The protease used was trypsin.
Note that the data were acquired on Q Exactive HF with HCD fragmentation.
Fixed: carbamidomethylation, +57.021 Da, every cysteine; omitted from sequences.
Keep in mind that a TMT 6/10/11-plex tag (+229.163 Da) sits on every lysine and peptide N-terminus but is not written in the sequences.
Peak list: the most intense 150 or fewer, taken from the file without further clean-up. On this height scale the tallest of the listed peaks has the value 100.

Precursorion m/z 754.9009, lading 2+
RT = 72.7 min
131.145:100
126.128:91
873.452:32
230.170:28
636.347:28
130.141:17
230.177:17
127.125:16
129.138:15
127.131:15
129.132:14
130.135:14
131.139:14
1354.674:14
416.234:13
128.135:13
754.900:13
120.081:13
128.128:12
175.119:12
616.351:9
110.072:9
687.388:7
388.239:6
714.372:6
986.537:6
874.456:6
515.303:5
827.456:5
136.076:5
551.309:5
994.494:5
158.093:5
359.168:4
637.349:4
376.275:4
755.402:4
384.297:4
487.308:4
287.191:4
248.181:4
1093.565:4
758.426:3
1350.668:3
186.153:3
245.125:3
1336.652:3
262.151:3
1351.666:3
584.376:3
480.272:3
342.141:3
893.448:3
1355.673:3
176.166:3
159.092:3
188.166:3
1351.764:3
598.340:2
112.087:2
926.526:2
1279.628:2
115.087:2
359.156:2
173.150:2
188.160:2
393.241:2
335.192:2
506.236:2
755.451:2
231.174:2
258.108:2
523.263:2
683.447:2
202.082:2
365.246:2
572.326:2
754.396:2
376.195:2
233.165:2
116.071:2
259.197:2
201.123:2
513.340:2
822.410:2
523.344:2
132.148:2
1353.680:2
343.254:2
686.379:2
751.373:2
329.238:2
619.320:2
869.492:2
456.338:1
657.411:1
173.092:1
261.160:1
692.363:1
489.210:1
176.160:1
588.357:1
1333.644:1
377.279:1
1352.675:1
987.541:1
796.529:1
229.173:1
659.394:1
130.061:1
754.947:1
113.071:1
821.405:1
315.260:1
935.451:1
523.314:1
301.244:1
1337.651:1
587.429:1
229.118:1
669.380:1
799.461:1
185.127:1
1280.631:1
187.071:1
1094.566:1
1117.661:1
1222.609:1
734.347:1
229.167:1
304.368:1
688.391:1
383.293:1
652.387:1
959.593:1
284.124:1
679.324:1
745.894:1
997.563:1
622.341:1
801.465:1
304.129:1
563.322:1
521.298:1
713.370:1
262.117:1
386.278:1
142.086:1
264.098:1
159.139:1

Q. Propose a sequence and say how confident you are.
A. GEVTAADLFNSR
Est. probability: 0.99

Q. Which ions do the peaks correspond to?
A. y1 (175.119); y2 (262.151); y3 (376.195); y4 (523.263); y5 (636.347); y6 (751.373); y7 (822.410); y8 (893.448); y9 (994.494); y10 (1093.565); y11 (1222.609); b1 (287.191); b2 (416.234); b3 (515.303); b4 (616.351); b5 (687.388); b6 (758.426); b7 (873.452); b8 (986.537); y1-17 (158.093); y2-17 (245.125); y3-17 (359.168); y4-17 (506.236); y5-17 (619.320); y6-17 (734.347); b4-18 (598.340); b5-18 (669.380); a1 (259.197); a2 (388.239); a3 (487.308); a4 (588.357); a5 (659.394); parent-18^2 (745.894); parent^2 (754.900); internal TA (173.092); internal AD (187.071); internal VT (201.123); internal NS (202.082); internal EV (229.118); internal LF-28 (233.165); internal AAD (258.108); internal LF (261.160); internal FN (262.117); internal TAAD (359.156); imm(R-17) (112.087); imm(F) (120.081); intact tag (230.170); reporter ion (126.128); reporter ion (127.125); reporter ion (127.131); reporter ion (128.128); reporter ion (128.135); reporter ion (129.132); reporter ion (129.138); reporter ion (130.135); reporter ion (130.141); reporter ion (131.139); reporter ion (131.145); reporter ion isotope (132.148); intact tag isotope (231.174); y5 isotope (637.349); b5 isotope (688.391); parent^2 isotope (755.402); b7 isotope (874.456); b8 isotope (987.541); y10 isotope (1094.566)

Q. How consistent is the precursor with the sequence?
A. A theoretical m/z of 754.8990 puts the error at +2.6 ppm.

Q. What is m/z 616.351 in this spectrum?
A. Peak m/z 616.351 -> b4: the first 4 residues (GEVT), charge 1+.

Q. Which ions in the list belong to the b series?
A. b1, b2, b3, b4, b5, b6, b7 and b8.